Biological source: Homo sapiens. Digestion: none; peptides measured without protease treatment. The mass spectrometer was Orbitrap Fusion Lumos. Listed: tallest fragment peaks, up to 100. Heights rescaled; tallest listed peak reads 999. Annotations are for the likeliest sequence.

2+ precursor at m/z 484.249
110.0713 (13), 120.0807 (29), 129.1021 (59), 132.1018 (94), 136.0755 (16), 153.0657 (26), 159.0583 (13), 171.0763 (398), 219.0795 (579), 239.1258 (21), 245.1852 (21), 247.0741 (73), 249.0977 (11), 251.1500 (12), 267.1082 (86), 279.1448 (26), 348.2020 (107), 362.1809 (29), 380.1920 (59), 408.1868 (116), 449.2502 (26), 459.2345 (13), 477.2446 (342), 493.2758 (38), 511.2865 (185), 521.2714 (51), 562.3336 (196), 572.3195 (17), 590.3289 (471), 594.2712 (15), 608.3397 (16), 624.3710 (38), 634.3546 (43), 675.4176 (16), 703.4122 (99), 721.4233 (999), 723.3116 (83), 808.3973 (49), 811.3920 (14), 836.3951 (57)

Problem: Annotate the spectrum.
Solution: 110.0713 immonium H, 132.1018 y1, 219.0795 a2, 245.1852 y2, 247.0741 b2, 249.0977 int HE-H2O, 251.1500 int IH, 267.1082 int HE, 348.2020 int PIH, 362.1809 int IHE-H2O, 380.1920 int IHE, 477.2446 int PIHE, 493.2758 y4-H2O, 511.2865 y4, 590.3289 int PIHEL, 594.2712 b5, 624.3710 y5, 703.4122 y6-H2O, 721.4233 y6, 723.3116 b6, 808.3973 a7, 836.3951 b7

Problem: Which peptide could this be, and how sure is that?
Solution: DMPIHELL - 0.99